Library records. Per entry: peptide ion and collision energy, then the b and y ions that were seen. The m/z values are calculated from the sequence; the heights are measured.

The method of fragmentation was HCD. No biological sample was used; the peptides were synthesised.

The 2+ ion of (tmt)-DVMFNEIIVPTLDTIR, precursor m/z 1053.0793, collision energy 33
175.1190	35	y(1)
288.2030	6	y(2)
345.1971	70	b(1)
389.2507	78	y(3)
444.2656	63	b(2)
504.2776	9	y(4)
575.3060	73	b(3)
617.3617	5	y(5)
718.4094	5	y(6)
722.3745	39	b(4)
815.4622	100	y(7)
836.4174	27	b(5)
914.5306	42	y(8)
965.4600	68	b(6)
1027.6146	46	y(9)
1078.5441	51	b(7)
1140.6987	27	y(10)
1191.6281	49	b(8)
1269.7413	11	y(11)
1290.6965	53	b(9)
1383.7842	21	y(12)
1530.8527	16	y(13)
1661.8931	12	y(14)
1760.9615	5	y(15)

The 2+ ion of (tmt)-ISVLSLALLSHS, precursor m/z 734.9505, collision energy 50
243.1088	33	y(2)
330.1408	7	y(3)
343.2543	54	b(1)
430.2863	85	b(2)
529.3547	87	b(3)
642.4388	74	b(4)
729.4708	100	b(5)
842.5549	21	b(6)
913.5920	17	b(7)

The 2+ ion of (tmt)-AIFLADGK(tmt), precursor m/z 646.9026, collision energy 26
301.2073	37	b(1)
376.2757	10	y(1)
414.2914	43	b(2)
433.2972	100	y(2)
548.3242	17	y(3)
561.3598	33	b(3)
619.3613	30	y(4)
674.4438	27	b(4)
732.4453	27	y(5)
745.4810	17	b(5)
860.5079	83	b(6)
879.5137	43	y(6)
992.5978	27	y(7)

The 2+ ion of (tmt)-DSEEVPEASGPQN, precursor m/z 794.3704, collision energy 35
133.0608	2	y(1)
261.1194	6	y(2)
345.1971	11	b(1)
358.1721	38	y(3)
415.1936	13	y(4)
432.2292	4	b(2)
502.2256	6	y(5)
561.2718	16	b(3)
573.2627	3	y(6)
690.3144	99	b(4)
789.3828	100	b(5)
799.3581	10	y(8)
886.4355	3	b(6)
1015.4781	21	b(7)
1086.5153	11	b(8)
1173.5472	8	b(9)
1230.5687	8	b(10)

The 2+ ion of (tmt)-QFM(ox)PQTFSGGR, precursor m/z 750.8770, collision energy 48
175.1190	31	y(1)
232.1404	5	y(2)
289.1619	18	y(3)
358.2288	100	b(1)
376.1939	12	y(4)
505.2972	46	b(2)
523.2623	18	y(5)
624.3100	7	y(6)
652.3326	5	b(3)
752.3686	2	y(7)
849.4213	13	y(8)

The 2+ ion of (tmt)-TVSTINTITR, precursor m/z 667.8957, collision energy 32
175.1190	85	y(1)
276.1666	11	y(2)
331.2179	84	b(1)
389.2507	10	y(3)
430.2863	45	b(2)
490.2984	13	y(4)
517.3184	23	b(3)
604.3413	14	y(5)
618.3660	67	b(4)
717.4254	17	y(6)
731.4501	79	b(5)
818.4730	27	y(7)
845.4930	76	b(6)
905.5051	99	y(8)
946.5406	84	b(7)
1004.5735	100	y(9)
1059.6248	29	b(8)
1160.6724	49	b(9)

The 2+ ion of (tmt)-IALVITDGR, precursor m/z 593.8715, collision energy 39
175.1190	11	y(1)
232.1404	100	y(2)
343.2543	19	b(1)
347.1674	4	y(3)
414.2914	20	b(2)
448.2150	4	y(4)
527.3754	29	b(3)
561.2991	4	y(5)
626.4438	34	b(4)
660.3675	4	y(6)
739.5280	12	b(5)
773.4516	7	y(7)
840.5756	3	b(6)
844.4887	19	y(8)
955.6025	19	b(7)
1012.6240	2	b(8)

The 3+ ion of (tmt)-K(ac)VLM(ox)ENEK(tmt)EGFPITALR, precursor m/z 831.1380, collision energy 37
175.1190	73	y(1)
288.2030	11	y(2)
359.2401	9	y(3)
400.2757	100	b(1)
460.2878	11	y(4)
499.3441	59	b(2)
573.3719	7	y(5)
612.4282	41	b(3)
670.4246	42	y(6)
680.9111	32	y(10)^2+
744.9285	7	b(8)^2+
745.4324	15	y(11)^2+
802.4539	36	y(12)^2+
817.4930	7	y(7)
837.9604	8	b(10)^2+
866.9752	14	y(13)^2+
874.5145	36	y(8)
888.5062	4	b(5)
911.4947	13	b(11)^2+
1003.5571	16	y(9)
1159.1476	6	b(16)^2+

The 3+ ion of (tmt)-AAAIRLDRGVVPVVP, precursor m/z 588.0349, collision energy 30
116.0706	100	y(1)
215.1390	33	y(2)
470.7925	17	b(7)^2+
676.4222	17	b(11)^2+
774.4828	67	b(13)^2+
824.0170	83	b(14)^2+